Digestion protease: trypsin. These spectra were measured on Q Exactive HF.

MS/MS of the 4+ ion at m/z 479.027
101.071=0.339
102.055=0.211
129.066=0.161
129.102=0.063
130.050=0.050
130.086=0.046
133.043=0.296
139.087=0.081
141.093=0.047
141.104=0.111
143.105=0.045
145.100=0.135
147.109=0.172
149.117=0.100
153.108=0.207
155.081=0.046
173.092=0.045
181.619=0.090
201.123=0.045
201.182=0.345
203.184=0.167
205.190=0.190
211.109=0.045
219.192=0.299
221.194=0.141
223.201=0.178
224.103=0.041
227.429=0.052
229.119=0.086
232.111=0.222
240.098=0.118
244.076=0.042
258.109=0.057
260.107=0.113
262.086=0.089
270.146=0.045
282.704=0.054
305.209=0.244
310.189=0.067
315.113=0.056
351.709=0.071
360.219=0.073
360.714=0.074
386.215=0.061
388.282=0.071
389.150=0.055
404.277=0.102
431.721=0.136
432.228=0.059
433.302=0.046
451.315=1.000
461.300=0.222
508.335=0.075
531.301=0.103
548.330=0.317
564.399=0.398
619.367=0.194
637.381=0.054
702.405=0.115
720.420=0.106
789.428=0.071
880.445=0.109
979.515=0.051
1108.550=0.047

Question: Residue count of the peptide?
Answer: 11 amino acid residues.

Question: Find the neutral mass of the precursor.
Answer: 1912.079 Da; that is (m/z − 1.00728) times 4.

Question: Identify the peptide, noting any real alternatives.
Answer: DK[iTRAQ8plex]ATC[Carbamidomethyl]VEQILK[iTRAQ8plex] (prob. 0.99)

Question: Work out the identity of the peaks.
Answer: 101.07 -> Imm-Q | 102.06 -> Imm-E | 133.04 -> Imm-C(cam) | 282.70 -> y_2²⁺ | 305.21 -> intact tag | 310.19 -> b_3²⁺ | 351.71 -> b_4-H2O²⁺ | 360.71 -> b_4²⁺ | 389.15 -> internal-C[Carbamidomethyl]VE | 431.72 -> b_5-H2O²⁺ | 433.30 -> y_1-H2O | 451.32 -> y_1 | 531.30 -> b_2-NH3 | 548.33 -> b_2 | 564.40 -> y_2 | 619.37 -> b_3 | 702.41 -> b_4-H2O | 720.42 -> b_4 | 880.45 -> b_5 | 979.52 -> b_6 | 1108.55 -> b_7

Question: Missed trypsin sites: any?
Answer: No cut occurred after K2, so the count is 1.

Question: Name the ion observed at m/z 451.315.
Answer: mz=451.315; ion=y_1; description=the last residue (K), charge 1+

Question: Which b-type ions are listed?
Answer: b2, b3, b4, b5, b6 and b7.